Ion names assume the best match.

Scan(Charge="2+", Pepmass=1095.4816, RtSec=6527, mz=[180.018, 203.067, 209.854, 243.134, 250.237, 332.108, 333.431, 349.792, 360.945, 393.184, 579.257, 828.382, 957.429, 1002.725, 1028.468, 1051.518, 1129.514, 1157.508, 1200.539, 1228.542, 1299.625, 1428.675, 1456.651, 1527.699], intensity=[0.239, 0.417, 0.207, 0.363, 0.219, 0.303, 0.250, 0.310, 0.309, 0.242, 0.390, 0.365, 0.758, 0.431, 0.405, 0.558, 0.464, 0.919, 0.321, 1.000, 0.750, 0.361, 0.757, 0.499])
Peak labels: 828.382 (b7), 957.429 (b8), 1028.468 (b9), 1157.508 (b10), 579.257 (b10^2), 1228.542 (b11), 1456.651 (b13), 1527.699 (b14), 243.134 (y2-H2O), 1129.514 (a10), 203.067 (SD internal), 332.108 (SDE internal)
First choice: LRDNEAEEAEAVEAASDEEI (90%)
Theoretical neutral mass: 2188.9608 Da | Protein's organism: Chlorobaculum tepidum | Order not shown by the fragments: L1-E7, V12-E13, A15-I20

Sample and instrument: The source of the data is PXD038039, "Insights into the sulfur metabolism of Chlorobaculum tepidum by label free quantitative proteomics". Origin (species): Chlorobaculum tepidum TLS. Conditions of this sample: material: whole cell lysate; time: 40 hours post incubation. Protease used: trypsin. Method used for fragmentation: HCD.